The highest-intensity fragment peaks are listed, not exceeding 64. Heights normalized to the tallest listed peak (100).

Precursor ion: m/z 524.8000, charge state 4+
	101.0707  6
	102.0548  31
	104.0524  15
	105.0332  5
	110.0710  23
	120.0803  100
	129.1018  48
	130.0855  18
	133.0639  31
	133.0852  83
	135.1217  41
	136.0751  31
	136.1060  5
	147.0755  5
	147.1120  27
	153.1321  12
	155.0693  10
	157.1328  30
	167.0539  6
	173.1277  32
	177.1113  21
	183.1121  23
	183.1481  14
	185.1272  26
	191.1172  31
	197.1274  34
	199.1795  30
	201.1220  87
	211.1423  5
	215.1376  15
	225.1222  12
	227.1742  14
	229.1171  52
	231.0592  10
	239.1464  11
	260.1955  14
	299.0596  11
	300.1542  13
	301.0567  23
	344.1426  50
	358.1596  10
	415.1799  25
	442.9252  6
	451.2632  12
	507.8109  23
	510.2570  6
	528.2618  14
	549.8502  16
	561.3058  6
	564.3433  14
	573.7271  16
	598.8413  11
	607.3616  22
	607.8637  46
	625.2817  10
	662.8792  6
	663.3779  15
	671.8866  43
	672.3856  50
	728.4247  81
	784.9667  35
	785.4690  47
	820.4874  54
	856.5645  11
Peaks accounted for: [(147.11, "y(1)"), (260.20, "y(2)"), (856.56, "y(7)"), (549.85, "y(9)²⁺"), (607.36, "y(10)²⁺"), (671.89, "y(11)²⁺"), (728.42, "y(12)²⁺"), (784.97, "y(13)²⁺"), (820.49, "y(14)²⁺"), (229.12, "b(2)"), (344.14, "b(3)"), (528.26, "b(5)"), (129.10, "y(1)-H2O"), (130.09, "y(1)-NH3"), (662.88, "y(11)-H2O²⁺"), (510.26, "b(5)-H2O"), (201.12, "a(2)"), (300.15, "DLA internal"), (358.16, "LED internal"), (415.18, "DDLA internal"), (101.07, "imm(Q)"), (102.05, "imm(E)"), (672.39, "y(11)²⁺+i"), (785.47, "y(13)²⁺+i")]
Potential peptides:
  LDDLALLEDLEKQRALIK - 99%
PTMs: none; Calculated mass: 2095.1889 Da; Error: -8.6 ppm; Bond coverage: 11 of 17; Protein match: Serine/threonine-protein kinase PRP4 homolog (PRP4K, Q13523); Organism: Homo sapiens

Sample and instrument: The material is from Homo sapiens. Proteins were cut into peptides with trypsin. The technique used to fragment the peptides was HCD.